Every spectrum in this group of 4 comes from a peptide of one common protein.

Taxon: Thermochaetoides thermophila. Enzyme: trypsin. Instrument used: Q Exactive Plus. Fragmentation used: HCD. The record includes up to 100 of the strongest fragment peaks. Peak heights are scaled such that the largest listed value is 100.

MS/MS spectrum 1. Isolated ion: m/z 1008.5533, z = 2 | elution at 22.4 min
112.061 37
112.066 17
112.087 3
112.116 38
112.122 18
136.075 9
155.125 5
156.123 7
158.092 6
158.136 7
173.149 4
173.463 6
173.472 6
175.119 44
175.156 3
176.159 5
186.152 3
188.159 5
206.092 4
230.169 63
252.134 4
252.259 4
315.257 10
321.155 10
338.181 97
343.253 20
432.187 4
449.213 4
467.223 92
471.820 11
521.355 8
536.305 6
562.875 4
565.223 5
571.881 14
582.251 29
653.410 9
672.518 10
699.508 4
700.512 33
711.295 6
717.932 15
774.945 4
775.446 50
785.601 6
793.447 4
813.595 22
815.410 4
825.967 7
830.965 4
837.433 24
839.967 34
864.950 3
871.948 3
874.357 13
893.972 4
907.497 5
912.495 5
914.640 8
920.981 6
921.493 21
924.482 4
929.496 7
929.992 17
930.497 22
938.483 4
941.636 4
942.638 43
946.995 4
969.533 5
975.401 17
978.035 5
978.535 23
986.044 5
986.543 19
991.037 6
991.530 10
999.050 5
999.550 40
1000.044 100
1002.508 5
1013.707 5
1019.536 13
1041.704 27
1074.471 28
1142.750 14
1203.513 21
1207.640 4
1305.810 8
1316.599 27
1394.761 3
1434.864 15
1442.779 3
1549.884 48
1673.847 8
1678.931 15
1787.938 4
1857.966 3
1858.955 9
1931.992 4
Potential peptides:
#1 [TMT6plex]-LK[TMT6plex]LEVTYEDEYR	0.99
Peak labels:
* 112.09 = immonium R-NH3
* 136.08 = immonium Y
* 158.09 = y1-NH3
* 175.12 = y1
* 230.17 = tag ion
* 315.26 = a1
* 321.16 = y2-NH3
* 338.18 = y2
* 343.25 = b1
* 449.21 = y3-H2O
* 467.22 = y3
* 562.88 = b6-H2O++
* 565.22 = y4-NH3
* 571.88 = b6++
* 582.25 = y4
* 653.41 = b7++
* 672.52 = a2
* 700.51 = b2
* 711.30 = y5
* 717.93 = b8++
* 775.45 = b9++
* 785.60 = a3
* 813.60 = b3
* 830.97 = b10-H2O++
* 837.43 = y11++
* 839.97 = b10++
* 874.36 = y6
* 912.50 = b11-H2O++
* 914.64 = a4
* 921.49 = b11++
* 942.64 = b4
* 975.40 = y7
* 999.55 = precursor-H2O++
* 1000.04 = precursor-NH3++
* 1013.71 = a5
* 1041.70 = b5
* 1074.47 = y8
* 1142.75 = b6
* 1203.51 = y9
* 1305.81 = b7
* 1316.60 = y10
* 1434.86 = b8
* 1549.88 = b9
* 1673.85 = y11
* 1678.93 = b10

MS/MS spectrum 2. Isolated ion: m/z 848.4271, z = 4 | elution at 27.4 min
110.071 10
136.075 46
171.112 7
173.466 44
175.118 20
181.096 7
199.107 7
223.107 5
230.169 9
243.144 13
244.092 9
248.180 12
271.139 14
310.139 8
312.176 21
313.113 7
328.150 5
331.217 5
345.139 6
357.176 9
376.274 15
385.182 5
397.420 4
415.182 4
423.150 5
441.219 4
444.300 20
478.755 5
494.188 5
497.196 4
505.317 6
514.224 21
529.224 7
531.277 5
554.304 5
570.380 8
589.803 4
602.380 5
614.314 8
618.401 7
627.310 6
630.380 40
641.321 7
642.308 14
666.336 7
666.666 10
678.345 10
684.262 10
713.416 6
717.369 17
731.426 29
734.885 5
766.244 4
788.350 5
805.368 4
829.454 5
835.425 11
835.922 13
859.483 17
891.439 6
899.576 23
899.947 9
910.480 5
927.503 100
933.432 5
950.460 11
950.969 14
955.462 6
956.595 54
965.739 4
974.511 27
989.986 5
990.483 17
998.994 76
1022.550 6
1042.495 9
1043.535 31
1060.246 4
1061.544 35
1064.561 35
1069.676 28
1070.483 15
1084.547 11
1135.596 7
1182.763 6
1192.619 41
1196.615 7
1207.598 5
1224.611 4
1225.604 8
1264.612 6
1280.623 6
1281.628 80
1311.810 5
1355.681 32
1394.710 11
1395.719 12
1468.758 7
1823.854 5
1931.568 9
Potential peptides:
#1 [TMT6plex]-TLWTQDSYGIPTESNLYGAHPIYLEHR	0.99
Peak labels:
* 110.07 = immonium H
* 136.08 = immonium Y
* 171.11 = int. GI
* 175.12 = y1
* 181.10 = int. PT-H2O
* 199.11 = int. PT
* 230.17 = tag ion
* 244.09 = int. QD
* 310.14 = int. PTE-H2O
* 312.18 = y2
* 328.15 = int. PTE
* 331.22 = b1
* 345.14 = int. TQD
* 415.18 = int. PTES
* 423.15 = int. DSYG
* 441.22 = y3
* 444.30 = b2
* 494.19 = int. QDSY
* 529.22 = int. PTESN
* 554.30 = y4
* 602.38 = a3
* 630.38 = b3
* 642.31 = int. PTESNL
* 666.34 = y17+++
* 666.67 = y17+++ iso1
* 678.35 = y11++
* 713.42 = b4-H2O
* 717.37 = y5
* 731.43 = b4
* 734.89 = y12++
* 835.43 = y14++
* 835.92 = y14++ iso1
* 859.48 = b5
* 891.44 = y15-NH3++
* 899.95 = y15++
* 910.48 = y7-NH3
* 927.50 = y7
* 950.46 = y16++
* 950.97 = y16++ iso1
* 974.51 = b6
* 989.99 = y17-H2O++
* 990.48 = y17-NH3++
* 998.99 = y17++
* 1043.54 = b7-H2O
* 1061.54 = b7
* 1064.56 = y8
* 1135.60 = y9
* 1192.62 = y10
* 1196.62 = a8
* 1224.61 = b8
* 1264.61 = b9-NH3
* 1281.63 = b9
* 1355.68 = y11
* 1394.71 = b10
* 1395.72 = b10 iso1
* 1468.76 = y12

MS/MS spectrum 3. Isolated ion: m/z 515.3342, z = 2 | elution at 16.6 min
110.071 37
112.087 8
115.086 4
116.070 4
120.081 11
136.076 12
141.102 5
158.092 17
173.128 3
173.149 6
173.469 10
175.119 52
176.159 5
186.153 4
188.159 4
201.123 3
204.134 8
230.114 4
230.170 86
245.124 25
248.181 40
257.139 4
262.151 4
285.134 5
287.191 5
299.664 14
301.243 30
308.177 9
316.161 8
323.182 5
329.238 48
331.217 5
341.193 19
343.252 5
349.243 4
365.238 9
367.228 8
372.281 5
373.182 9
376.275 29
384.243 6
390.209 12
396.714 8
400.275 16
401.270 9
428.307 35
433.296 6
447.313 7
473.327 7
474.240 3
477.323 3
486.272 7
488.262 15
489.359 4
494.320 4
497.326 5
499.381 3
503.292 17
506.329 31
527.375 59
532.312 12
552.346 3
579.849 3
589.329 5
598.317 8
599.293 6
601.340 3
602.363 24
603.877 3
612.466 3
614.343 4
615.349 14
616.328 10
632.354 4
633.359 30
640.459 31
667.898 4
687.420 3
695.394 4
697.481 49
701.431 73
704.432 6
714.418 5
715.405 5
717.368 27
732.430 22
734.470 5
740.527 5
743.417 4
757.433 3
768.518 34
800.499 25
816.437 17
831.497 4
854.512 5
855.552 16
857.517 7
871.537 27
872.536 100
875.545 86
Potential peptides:
#1 [TMT6plex]-VVVIGASR	0.99
Peak labels:
* 112.09 = immonium R-NH3
* 158.09 = y1-NH3
* 175.12 = y1
* 230.17 = tag ion
* 245.12 = y2-NH3
* 262.15 = y2
* 301.24 = a1
* 316.16 = y3-NH3
* 329.24 = b1
* 373.18 = y4-NH3
* 390.21 = y4
* 428.31 = b2
* 486.27 = y5-NH3
* 499.38 = a3
* 503.29 = y5
* 506.33 = precursor-H2O++
* 527.38 = b3
* 602.36 = y6
* 612.47 = a4
* 640.46 = b4
* 697.48 = b5
* 701.43 = y7
* 740.53 = a6
* 768.52 = b6
* 855.55 = b7

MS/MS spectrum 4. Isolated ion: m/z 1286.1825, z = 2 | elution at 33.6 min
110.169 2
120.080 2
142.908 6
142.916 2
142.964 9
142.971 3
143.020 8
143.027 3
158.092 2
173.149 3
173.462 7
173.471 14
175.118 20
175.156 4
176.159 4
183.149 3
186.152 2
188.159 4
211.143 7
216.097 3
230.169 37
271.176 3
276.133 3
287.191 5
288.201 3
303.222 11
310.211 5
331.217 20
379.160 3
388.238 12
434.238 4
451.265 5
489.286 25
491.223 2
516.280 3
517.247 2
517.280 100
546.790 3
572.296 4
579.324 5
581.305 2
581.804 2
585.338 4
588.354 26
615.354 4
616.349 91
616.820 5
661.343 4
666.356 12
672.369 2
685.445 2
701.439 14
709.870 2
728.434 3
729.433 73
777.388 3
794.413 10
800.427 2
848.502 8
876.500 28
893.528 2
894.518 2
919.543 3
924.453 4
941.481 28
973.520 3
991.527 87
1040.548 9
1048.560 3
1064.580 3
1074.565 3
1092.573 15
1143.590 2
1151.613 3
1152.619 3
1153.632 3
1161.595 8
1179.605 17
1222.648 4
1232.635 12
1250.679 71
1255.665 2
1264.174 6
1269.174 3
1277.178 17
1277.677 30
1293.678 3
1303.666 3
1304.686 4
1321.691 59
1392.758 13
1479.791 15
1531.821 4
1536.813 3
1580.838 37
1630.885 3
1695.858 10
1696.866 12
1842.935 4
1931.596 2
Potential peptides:
#1 [TMT6plex]-TGEVLFDTSAAPLVFQSQYLR	0.99
Peak labels:
* 120.08 = immonium F
* 158.09 = y1-NH3
* 175.12 = y1
* 183.15 = int. PL-CO
* 211.14 = int. PL
* 216.10 = int. QS
* 230.17 = tag ion
* 271.18 = y2-NH3
* 276.13 = int. FQ
* 288.20 = y2
* 303.22 = a1
* 310.21 = int. PLV
* 331.22 = b1
* 379.16 = int. SQY
* 388.24 = b2
* 434.24 = y3-NH3
* 451.27 = y3
* 489.29 = a3
* 491.22 = int. FQSQ
* 517.28 = b3
* 579.32 = y4
* 585.34 = int. PLVFQ
* 588.35 = a4
* 616.35 = b4
* 666.36 = y5
* 672.37 = int. PLVFQS
* 701.44 = a5
* 729.43 = b5
* 777.39 = y6-NH3
* 794.41 = y6
* 848.50 = a6
* 876.50 = b6
* 924.45 = y7-NH3
* 941.48 = y7
* 973.52 = b7-H2O
* 991.53 = b7
* 1040.55 = y8
* 1064.58 = a8
* 1074.57 = b8-H2O
* 1092.57 = b8
* 1151.61 = a9
* 1152.62 = a9 iso1
* 1153.63 = y9
* 1161.60 = b9-H2O
* 1179.61 = b9
* 1232.64 = b10-H2O
* 1250.68 = y10
* 1277.18 = precursor-H2O++
* 1277.68 = precursor-NH3++
* 1293.68 = a11
* 1303.67 = b11-H2O
* 1304.69 = y11-NH3
* 1321.69 = b11
* 1392.76 = y12
* 1479.79 = y13
* 1531.82 = b13
* 1580.84 = y14
* 1630.89 = b14
* 1695.86 = y15
* 1696.87 = y15 iso1
* 1842.94 = y16

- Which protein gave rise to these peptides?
  Probable alpha/beta-glucosidase agdC (CTHT_0050770, G0SD45, Chaetomium thermophilum).

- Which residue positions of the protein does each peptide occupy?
  LKLEVTYEDEYR (76-87), TGEVLFDTSAAPLVFQSQYLR (140-160), TLWTQDSYGIPTESNLYGAHPIYLEHR (191-217), VVVIGASR (889-896).

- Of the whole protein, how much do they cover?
  The peptides include 68 of the 926 residues of the protein (7%).